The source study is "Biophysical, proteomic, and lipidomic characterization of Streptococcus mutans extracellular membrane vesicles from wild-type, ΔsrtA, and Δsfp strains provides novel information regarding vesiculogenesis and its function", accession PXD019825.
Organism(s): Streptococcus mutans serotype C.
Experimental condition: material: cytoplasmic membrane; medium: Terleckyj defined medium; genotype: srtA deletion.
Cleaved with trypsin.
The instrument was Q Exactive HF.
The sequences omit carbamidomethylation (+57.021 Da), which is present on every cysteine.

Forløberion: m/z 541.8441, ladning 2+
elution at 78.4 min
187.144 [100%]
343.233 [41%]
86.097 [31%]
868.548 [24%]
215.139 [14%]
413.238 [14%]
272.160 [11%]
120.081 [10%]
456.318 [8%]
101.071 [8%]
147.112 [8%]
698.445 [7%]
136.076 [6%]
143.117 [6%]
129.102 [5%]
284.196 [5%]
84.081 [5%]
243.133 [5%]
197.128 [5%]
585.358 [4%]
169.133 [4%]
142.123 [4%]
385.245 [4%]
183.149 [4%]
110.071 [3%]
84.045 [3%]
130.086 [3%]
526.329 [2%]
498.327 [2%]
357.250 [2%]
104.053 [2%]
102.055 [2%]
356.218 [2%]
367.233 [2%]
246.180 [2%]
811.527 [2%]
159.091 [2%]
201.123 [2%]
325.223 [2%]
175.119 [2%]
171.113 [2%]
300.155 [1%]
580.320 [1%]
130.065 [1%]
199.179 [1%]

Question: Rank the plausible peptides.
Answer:
- TIGLIEIPVK (0.99)

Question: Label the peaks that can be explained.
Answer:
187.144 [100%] a2
343.233 [41%] y3
86.097 [31%] imm. L/I
868.548 [24%] y8
215.139 [14%] b2
413.238 [14%] internal GLIE
272.160 [11%] b3
120.081 [10%] none
456.318 [8%] y4
101.071 [8%] none
147.112 [8%] y1
698.445 [7%] y6
136.076 [6%] none
143.117 [6%] internal IG-CO
129.102 [5%] y1-H2O
284.196 [5%] internal IGL
84.081 [5%] imm. K-NH3
243.133 [5%] internal IE
197.128 [5%] b2-H2O
585.358 [4%] y5
169.133 [4%] none
142.123 [4%] none
385.245 [4%] b4
183.149 [4%] none
110.071 [3%] none
84.045 [3%] imm. E-H2O
130.086 [3%] y1-NH3
526.329 [2%] none
498.327 [2%] b5
357.250 [2%] a4
104.053 [2%] none
102.055 [2%] imm. E
356.218 [2%] internal LIE
367.233 [2%] b4-H2O
246.180 [2%] y2
811.527 [2%] y7
159.091 [2%] none
201.123 [2%] none
325.223 [2%] y3-H2O
175.119 [2%] none
171.113 [2%] internal IG
300.155 [1%] none
580.320 [1%] none
130.065 [1%] none
199.179 [1%] none

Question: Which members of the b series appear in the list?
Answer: b2, b3, b4 and b5.

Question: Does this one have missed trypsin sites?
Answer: Missed sites: 0.